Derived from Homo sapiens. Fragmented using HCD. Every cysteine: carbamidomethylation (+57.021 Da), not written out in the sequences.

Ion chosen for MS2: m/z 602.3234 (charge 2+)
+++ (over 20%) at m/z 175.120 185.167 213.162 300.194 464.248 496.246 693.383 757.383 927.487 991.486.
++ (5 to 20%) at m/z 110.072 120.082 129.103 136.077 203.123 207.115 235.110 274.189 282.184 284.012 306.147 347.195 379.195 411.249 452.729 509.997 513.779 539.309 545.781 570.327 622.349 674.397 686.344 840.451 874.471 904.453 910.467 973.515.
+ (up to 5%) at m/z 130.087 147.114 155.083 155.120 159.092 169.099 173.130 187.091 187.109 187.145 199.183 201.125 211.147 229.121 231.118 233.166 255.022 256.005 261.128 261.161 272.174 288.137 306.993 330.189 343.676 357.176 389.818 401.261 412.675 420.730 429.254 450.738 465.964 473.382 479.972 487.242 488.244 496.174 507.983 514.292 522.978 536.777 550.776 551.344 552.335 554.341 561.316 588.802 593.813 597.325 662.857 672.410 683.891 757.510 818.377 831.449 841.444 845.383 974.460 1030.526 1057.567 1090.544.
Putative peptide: LVSFAM(ox)QHVR [99%]
Modifications: oxidation on M6 | Calculated monoisotopic mass: 1202.6230 Da | Mass error: +7.7 ppm | Backbone bonds with an ion: 9 of 9 | Residues whose order the peaks leave open: none
Peak annotations: immonium H (110.072), immonium F (120.082), int. VS-H2O (169.099), y1 (175.120), a2 (185.167), int. VS (187.109), int. SF-CO (207.115), b2 (213.162), int. SF (235.110), y2 (274.189), b3-H2O (282.184), int. SFA-H2O (288.137), b3 (300.194), int. SFA (306.147), y5^2 (343.676), y6-CH4SO^2 (347.195), y6^2 (379.195), y3 (411.249), y7-CH4SO^2 (420.730), b4-H2O (429.254), y7^2 (452.729), y8-CH4SO^2 (464.248), y8-H2O^2 (487.242), y8^2 (496.246), y9-CH4SO^2 (513.779), y9-H2O^2 (536.777), y4 (539.309), y9^2 (545.781), precursor-CH4SO^2 (570.327), precursor-NH3^2 (593.813), y5-CH4SO (622.349), y5 (686.344), y6-CH4SO (693.383), y6 (757.383), y7-CH4SO (840.451), y7 (904.453), y8-CH4SO (927.487), y8-NH3 (974.460), y8 (991.486)